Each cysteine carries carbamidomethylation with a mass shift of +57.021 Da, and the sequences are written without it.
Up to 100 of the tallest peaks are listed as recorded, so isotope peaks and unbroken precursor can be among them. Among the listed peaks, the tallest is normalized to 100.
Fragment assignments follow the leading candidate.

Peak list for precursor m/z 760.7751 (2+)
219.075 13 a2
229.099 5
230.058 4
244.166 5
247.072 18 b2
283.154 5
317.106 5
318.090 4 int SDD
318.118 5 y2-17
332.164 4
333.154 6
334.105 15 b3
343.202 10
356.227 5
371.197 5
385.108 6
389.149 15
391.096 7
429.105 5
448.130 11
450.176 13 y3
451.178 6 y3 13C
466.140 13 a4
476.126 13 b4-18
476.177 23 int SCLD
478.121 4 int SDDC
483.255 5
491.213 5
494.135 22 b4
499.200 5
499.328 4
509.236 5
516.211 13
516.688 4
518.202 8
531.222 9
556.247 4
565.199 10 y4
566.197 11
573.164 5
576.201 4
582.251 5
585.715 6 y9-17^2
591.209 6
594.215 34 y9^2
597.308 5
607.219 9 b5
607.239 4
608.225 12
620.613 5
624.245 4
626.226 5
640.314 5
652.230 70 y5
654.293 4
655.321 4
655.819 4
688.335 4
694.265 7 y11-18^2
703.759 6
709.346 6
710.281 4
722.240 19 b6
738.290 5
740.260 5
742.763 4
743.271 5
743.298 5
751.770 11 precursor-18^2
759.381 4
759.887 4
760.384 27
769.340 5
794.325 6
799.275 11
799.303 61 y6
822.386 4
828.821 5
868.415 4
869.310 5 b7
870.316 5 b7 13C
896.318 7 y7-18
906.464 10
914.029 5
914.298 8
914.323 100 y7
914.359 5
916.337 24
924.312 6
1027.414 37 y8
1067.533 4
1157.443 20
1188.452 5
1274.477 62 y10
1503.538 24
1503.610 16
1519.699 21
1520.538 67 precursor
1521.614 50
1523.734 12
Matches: {"DMSCLDFSDDCR": "confident, 99%"}
Modifications: only the fixed ones
Formula: C58H89N17O25S3
Calculated mass: 1519.5378 Da
Mass error: -1.4 ppm
Intensity explained: 54%
From protein: SAGA complex/transcription factor TFIID complex subunit TAF5 (TAF5, P38129)
Position in protein: 468-479
Taxon: Saccharomyces cerevisiae
Observed mass: 1519.536 Da

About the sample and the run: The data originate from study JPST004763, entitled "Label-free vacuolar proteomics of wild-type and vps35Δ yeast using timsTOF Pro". The specimen is from Saccharomyces cerevisiae. Experimental condition: strain: BY4741; material: isolated vacuoles; genotype: vps35 deletion; time: stationary phase. Protease used: trypsin. Mass spectrometer: timsTOF Pro.